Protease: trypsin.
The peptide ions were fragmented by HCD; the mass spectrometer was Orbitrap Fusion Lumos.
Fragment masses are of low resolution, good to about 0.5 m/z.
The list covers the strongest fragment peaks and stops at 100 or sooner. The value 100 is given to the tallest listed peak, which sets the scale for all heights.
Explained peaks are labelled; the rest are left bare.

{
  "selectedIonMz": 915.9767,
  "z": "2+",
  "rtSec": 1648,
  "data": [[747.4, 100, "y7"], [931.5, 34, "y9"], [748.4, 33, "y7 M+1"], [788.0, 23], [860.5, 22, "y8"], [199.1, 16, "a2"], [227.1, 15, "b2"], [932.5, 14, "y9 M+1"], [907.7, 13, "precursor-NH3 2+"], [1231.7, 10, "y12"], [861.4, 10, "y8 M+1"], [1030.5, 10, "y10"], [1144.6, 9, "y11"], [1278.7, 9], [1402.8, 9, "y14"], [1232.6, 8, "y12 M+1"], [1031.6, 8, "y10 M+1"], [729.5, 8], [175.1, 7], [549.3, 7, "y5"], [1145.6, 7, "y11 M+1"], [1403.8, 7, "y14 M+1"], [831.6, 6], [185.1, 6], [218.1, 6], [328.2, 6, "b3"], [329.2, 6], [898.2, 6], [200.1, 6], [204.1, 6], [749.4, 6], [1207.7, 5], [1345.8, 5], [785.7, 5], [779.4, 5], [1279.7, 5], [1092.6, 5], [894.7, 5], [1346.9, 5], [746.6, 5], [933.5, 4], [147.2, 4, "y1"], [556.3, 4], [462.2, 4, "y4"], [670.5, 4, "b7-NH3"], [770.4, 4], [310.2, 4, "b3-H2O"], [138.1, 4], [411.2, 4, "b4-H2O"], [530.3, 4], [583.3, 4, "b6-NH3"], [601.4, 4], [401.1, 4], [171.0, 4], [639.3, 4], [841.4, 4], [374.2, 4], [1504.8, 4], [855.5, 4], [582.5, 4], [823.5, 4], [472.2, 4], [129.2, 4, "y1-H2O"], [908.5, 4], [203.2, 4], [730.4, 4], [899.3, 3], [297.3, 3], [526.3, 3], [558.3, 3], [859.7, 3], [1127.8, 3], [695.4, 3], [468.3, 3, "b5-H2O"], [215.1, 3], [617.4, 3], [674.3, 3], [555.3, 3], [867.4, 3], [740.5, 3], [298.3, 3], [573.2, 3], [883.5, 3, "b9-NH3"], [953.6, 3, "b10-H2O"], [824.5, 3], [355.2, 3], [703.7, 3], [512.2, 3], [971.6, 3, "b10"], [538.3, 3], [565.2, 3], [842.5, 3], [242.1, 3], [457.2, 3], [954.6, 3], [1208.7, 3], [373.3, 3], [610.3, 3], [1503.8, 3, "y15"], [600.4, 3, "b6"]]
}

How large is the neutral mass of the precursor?
First m/z − 1.00728, then × 2: 1829.939 Da.

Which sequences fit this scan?
LLTTGNSNVALPTSDEAK (0.99)

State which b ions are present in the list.
b2, b3, b6 and b10.

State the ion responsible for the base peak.
m/z 747.4 is identified as y7, representing the last 7 residues (PTSDEAK), charge 1+.